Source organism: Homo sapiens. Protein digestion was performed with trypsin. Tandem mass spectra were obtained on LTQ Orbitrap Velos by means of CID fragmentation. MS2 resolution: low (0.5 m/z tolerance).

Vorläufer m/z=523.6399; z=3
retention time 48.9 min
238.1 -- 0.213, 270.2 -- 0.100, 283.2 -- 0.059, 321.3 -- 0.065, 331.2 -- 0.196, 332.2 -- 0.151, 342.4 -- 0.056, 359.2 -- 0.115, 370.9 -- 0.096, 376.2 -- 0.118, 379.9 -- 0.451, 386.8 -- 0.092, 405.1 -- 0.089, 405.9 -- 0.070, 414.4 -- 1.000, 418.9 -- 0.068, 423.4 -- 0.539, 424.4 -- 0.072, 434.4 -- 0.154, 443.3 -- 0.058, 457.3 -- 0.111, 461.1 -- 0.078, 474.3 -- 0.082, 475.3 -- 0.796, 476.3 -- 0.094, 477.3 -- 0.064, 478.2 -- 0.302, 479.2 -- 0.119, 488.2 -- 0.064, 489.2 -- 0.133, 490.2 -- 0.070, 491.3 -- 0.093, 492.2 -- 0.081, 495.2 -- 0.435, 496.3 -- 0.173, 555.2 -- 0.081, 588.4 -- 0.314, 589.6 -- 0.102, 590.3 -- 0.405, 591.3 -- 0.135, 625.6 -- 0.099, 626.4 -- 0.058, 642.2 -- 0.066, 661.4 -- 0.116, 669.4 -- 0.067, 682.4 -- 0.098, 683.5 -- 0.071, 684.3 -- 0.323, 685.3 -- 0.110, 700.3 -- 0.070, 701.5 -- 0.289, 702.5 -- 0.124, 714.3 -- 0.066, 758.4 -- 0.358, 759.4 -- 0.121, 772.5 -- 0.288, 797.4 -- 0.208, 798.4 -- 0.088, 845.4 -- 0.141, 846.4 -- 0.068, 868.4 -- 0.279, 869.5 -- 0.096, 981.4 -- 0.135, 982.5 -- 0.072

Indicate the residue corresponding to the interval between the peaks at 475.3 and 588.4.
The gap equals 113.1 and corresponds to leucine or isoleucine (L/I), which has a residue mass of 113.1.

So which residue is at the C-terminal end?
K = lysine.

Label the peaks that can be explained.
y4+ (475.3); b5+ (684.3); y5+ (588.4); y6+ (701.5); y7+ (772.5); b7+ (868.4); a2+ or y4++ (238.1); b6+ (797.4); b8+ (981.4); y6+ iso1 (702.5); y4-H2O+ (457.3); b5+ iso1 (685.3); b7+ iso1 (869.5); y4+ iso1 (476.3); b8++ (491.3); y7++ (386.8); b6+ iso1 (798.4); b4+ (555.2); b8+ iso1 (982.5); y8++ (443.3)

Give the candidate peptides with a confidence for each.
  R(+10)VC(cam)EEIAIIPSK(+8)K(+8) [secure, 99%]